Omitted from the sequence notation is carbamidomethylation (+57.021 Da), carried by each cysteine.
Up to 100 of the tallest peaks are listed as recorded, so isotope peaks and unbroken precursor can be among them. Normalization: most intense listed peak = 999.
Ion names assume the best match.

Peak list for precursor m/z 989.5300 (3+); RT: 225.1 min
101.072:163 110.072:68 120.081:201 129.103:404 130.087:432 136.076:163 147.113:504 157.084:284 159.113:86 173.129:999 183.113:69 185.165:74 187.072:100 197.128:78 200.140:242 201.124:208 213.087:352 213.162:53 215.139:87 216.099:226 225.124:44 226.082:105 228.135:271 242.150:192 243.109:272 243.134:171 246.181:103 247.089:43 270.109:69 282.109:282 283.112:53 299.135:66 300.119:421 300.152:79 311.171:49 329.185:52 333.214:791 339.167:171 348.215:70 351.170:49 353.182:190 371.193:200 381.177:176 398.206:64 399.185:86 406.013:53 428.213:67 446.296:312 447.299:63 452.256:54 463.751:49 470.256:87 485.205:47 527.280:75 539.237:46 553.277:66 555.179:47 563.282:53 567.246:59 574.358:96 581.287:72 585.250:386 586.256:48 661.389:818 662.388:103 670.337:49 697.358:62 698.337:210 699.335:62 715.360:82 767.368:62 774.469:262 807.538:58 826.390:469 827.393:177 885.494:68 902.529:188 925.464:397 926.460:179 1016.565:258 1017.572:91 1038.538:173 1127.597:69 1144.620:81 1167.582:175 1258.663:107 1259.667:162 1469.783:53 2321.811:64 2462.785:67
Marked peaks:
Q immonium	101.072
y1-H2O	129.103
y1-NH3	130.087
y1	147.113
a2	173.129
b2-H2O	183.113
b2	201.124
y4-NH3++	215.139
y2	246.181
PDS-H2O internal	282.109
PDS-H2O internal isotope	283.112
PDS internal	300.119
y3	333.214
ELQ-H2O internal	353.182
ELQ internal	371.193
PDSV internal	399.185
GELQ internal	428.213
y4	446.296
y4 isotope	447.299
y5	574.358
b6-H2O	581.287
PDSVGE internal	585.250
PDSVGE internal isotope	586.256
y6	661.389
y6 isotope	662.388
b8-H2O	767.368
y7	774.469
y8-NH3	885.494
y8	902.529
y9	1016.565
y9 isotope	1017.572
y10-NH3	1127.597
y10	1144.620
y11	1259.667
y13-NH3	1469.783
Rank 1: SIPDSVGELQVIELNLN[Deamidated]QNQISQISVK (0.60); SIPDSVGELQVIELN[Deamidated]LNQNQISQISVK (0.15); SIPDSVGELQVIELNLNQNQISQISVK as its M+1 isotope (0.10)
Measured neutral mass: 2965.568 Da

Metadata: The sample was sourced from Homo sapiens. Sample details: material: peripheral blood mononuclear cells; treatment: untreated control; extract: cytoplasmic proteins; method: LC-MS/MS, Q Exactive. The protease here was trypsin. Fragmentation technique: HCD.